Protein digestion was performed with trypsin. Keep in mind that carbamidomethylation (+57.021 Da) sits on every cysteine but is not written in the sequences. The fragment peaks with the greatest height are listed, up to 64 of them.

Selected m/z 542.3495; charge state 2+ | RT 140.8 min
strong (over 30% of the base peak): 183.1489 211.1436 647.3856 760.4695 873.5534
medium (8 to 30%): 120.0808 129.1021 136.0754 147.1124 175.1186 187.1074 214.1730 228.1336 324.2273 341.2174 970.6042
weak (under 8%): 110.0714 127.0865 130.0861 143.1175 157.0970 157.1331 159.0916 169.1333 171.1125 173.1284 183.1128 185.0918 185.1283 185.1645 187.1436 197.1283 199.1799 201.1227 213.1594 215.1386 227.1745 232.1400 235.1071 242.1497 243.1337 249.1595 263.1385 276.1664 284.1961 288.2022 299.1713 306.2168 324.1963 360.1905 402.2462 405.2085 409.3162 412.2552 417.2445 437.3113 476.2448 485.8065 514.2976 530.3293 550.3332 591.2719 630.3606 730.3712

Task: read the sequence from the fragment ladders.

In neutral form, the 2+ precursor at m/z 542.3495 has a mass of 1082.684 Da.

For the y series, read from the C-terminus and start from water plus a proton (19.018):
y1 175.1186: +156.1008 = R
y2 288.2022: +113.0836 = L/I
y4 550.3332: +262.1310 = possibly V + Y (order not shown)
y5 647.3856: +97.0524 = P
y6 760.4695: +113.0839 = L/I
y7 873.5534: +113.0839 = L/I
y8 970.6042: +97.0508 = P
Intact peptide (MH+) less the final y ion: 113.09 = L/I

b-ion ladder, read starting at the N-terminus, from a single proton (1.007):
b2 211.1436: +210.1363 = possibly L/I + P (order not shown)
b3 324.2273: +113.0837 = L/I
b4 437.3113: +113.0840 = L/I

Sequence with mass gaps: LPLLP<gap 262.1310>LR. L is written for L/I.

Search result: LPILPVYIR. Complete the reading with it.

Gap 262.1310 -> VY (262.132)
The whole peptide comes to 1082.685 Da, against 1082.684 measured.

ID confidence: 99%
Annotated peaks: y1 = 175.1186, y2 = 288.2022, y4 = 550.3332, y5 = 647.3856, y5(2+) = 324.1963, y6 = 760.4695, y7 = 873.5534, y8 = 970.6042, y8(2+) = 485.8065, b2 = 211.1436, b3 = 324.2273, b4 = 437.3113, y5-NH3 = 630.3606, b3-H2O = 306.2168, a2 = 183.1489, a4 = 409.3162, int(PV-CO) = 169.1333, int(PV) = 197.1283, int(IL-CO) = 199.1799, int(IL) = 227.1745, int(VY) = 263.1385, int(PVY) = 360.1905, Imm-Y = 136.0754